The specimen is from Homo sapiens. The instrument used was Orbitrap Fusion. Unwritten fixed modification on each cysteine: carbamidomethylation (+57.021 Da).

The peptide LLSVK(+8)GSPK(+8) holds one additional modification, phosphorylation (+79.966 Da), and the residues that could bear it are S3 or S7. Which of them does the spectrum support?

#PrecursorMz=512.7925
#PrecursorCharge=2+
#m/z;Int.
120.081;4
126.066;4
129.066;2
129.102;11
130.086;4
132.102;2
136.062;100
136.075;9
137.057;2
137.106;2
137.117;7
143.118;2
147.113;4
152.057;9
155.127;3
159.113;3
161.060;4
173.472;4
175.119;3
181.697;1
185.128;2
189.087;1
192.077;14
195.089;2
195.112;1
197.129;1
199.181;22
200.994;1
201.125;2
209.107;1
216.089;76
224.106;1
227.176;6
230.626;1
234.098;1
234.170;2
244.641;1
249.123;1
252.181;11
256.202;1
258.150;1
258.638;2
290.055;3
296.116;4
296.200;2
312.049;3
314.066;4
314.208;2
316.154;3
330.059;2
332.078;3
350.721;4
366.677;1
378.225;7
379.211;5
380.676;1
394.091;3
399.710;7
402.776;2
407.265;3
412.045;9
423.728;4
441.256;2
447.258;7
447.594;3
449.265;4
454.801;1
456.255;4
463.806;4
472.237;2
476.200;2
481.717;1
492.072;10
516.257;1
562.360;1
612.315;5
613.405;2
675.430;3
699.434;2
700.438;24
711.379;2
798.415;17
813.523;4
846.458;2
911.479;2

So it is S7: LLSVK(+8)GS(ph)PK(+8). ion(s): b3 at 314.208, y4 at 476.200 and y6 at 711.379 | fits: S7 | does not fit: S3.

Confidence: 99%
Interpreted peaks: 700.438 y7-H3PO4; 199.181 a2; 798.415 y7; 252.181 y2; 137.117 y1-H2O; 399.710 y7²⁺; 378.225 y4-H3PO4; 227.176 b2; 612.315 y5; 456.255 y8²⁺; 463.806 prec-H3PO4²⁺; 813.523 y8-H3PO4; 350.721 y7-H3PO4²⁺; 407.265 y8-H3PO4²⁺; 675.430 b7-H3PO4; 155.127 y1; 314.208 b3; 476.200 y4; 234.170 y2-H2O; 613.405 y6-H3PO4; 296.200 b3-H2O; 711.379 y6